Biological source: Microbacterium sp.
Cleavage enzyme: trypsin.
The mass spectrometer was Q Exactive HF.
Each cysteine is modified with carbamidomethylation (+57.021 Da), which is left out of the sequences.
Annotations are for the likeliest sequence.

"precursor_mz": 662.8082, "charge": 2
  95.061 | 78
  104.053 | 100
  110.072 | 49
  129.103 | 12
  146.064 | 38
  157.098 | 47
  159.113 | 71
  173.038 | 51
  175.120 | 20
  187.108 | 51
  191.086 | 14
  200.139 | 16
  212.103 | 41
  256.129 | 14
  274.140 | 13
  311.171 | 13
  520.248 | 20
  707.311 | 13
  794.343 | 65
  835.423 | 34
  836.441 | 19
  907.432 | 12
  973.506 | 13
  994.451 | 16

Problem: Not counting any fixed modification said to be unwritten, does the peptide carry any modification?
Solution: No, none to report.

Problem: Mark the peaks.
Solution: y1 175.12, y6 707.31, y7 794.34, y8 907.43, y9 994.45, b2 157.10, a2 129.10

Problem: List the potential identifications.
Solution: VGSSSISGDSSWR [confident, 99%]